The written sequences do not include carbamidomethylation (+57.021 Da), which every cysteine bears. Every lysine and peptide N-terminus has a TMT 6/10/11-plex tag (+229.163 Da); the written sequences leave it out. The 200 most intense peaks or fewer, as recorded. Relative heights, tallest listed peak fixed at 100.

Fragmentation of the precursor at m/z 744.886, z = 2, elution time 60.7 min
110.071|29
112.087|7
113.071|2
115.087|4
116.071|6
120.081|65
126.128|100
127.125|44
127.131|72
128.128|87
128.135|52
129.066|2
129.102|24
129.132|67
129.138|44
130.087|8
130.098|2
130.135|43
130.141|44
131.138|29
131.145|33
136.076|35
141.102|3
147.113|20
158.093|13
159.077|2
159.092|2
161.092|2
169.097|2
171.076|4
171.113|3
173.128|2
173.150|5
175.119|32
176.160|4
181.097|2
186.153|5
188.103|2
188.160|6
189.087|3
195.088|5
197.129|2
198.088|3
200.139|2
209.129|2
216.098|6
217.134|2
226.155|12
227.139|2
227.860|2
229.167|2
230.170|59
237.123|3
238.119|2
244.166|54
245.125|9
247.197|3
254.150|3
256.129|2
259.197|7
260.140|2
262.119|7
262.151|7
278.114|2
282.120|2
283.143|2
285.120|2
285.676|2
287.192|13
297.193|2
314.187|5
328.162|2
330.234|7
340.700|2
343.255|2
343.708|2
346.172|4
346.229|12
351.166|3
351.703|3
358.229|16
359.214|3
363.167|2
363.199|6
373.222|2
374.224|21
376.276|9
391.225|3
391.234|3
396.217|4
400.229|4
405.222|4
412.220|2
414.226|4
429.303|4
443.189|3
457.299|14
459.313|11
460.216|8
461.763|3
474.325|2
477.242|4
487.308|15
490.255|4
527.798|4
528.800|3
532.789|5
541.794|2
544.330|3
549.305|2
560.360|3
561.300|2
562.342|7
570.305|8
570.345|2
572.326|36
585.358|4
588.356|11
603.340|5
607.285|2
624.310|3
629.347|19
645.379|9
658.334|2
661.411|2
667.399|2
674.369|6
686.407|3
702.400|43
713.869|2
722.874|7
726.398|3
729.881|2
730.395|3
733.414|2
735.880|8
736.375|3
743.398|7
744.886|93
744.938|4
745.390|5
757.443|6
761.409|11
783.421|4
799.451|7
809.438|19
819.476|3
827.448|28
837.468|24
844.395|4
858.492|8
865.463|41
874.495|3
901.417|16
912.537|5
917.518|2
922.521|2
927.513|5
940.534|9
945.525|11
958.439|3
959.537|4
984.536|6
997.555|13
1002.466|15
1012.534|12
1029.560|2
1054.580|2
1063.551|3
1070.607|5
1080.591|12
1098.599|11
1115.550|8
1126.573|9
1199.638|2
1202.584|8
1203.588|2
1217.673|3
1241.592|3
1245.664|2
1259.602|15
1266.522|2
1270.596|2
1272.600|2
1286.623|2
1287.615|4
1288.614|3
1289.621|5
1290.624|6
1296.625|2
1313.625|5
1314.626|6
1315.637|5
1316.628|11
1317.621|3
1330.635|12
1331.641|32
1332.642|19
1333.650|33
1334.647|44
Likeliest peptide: GSLTGGYFNTSR (99%)
Formula: C62[13C]4H102N17[15N]O21
Calculated monoisotopic mass: 1487.7571 Da
Cleavages seen: 11 of 11
Stretches of unproven order: none
Peak assignments: y1 = 175.119; y2 = 262.151; y3 = 363.199; y4 = 477.242; y5 = 624.310; y7 = 844.395; y8 = 901.417; y9 = 1002.466; y10 = 1115.550; y11 = 1202.584; b1 = 287.192; b2 = 374.224; b3 = 487.308; b4 = 588.356; b5 = 645.379; b6 = 702.400; b7 = 865.463; b8 = 1012.534; b9 = 1126.573; y1-NH3 = 158.093; y2-NH3 = 245.125; y3-NH3 = 346.172; y4-NH3 = 460.216; y5-NH3 = 607.285; b4-H2O = 570.345; a1 = 259.197; a2 = 346.229; a3 = 459.313; a4 = 560.360; a7 = 837.468; a8 = 984.536; prec-H2O(2+) = 735.880; prec(2+) = 744.886; int(TGG-H2O) = 198.088; int(TGG) = 216.098; int(GGY) = 278.114; int(FNT) = 363.167; immonium R-NH3 = 112.087; immonium F = 120.081; immonium Y = 136.076; whole tag = 230.170; reporter ion = 126.128; reporter ion = 127.125; reporter ion = 127.131; reporter ion = 128.128; reporter ion = 128.135; reporter ion = 129.132; reporter ion = 129.138; reporter ion = 130.135; reporter ion = 130.141; reporter ion = 131.138; reporter ion = 131.145; prec-H2O(2+)+i = 736.375; prec(2+)+i = 745.390; y11+i = 1203.588

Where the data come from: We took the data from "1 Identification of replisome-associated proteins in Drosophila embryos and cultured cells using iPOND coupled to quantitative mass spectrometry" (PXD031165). The sample analysed here came from Drosophila melanogaster. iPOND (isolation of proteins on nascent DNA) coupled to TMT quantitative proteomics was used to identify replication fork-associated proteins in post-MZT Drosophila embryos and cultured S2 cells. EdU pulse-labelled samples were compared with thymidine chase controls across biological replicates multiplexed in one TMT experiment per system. Enzymatic digestion was performed using trypsin. Spectra were acquired by HCD fragmentation.